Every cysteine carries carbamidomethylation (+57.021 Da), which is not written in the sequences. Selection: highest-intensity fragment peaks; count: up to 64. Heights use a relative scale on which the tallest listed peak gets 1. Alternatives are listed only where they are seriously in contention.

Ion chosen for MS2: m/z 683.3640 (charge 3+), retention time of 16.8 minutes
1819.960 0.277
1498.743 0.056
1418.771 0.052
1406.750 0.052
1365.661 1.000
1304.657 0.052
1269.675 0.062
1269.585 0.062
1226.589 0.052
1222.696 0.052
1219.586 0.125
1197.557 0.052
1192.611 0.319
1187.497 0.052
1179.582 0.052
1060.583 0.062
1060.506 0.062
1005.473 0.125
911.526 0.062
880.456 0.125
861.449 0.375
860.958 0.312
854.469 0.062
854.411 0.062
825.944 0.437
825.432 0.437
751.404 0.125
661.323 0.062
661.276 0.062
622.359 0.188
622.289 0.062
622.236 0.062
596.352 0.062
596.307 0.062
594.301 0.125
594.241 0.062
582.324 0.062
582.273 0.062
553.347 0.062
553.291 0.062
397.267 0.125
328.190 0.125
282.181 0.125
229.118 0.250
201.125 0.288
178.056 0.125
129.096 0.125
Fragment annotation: a2 = 201.125, b2 = 229.118, b3 = 328.190, y6 = 622.359, y7 = 751.404, y16 2+ = 825.432, y17 2+ = 860.958, y8-H2O = 861.449, y11 = 1192.611, y13 = 1418.771, y18 = 1819.960
Putative peptide: EVVASSGLLGQQQEAPGHLK, 90%
Chemical formula: C88H146N26O30 | Theoretical neutral mass: 2047.0698 Da | Precursor mass error: +0.2 ppm | Share of listed intensity explained: 41% | Cleavages seen: 7 of 19 | Neutral mass: 2047.070 Da | Order taken from the database: E1-V2, S5-G7, G10-Q13, A15-K20

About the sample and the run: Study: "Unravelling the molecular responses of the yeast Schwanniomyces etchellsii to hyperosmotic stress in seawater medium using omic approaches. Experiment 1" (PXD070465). Sample details: organism: Schwanniomyces etchellsii; strain: CECT 11406; material: yeast cells. Proteins were proteolysed with trypsin. Instrument for these spectra: TripleTOF 6600+.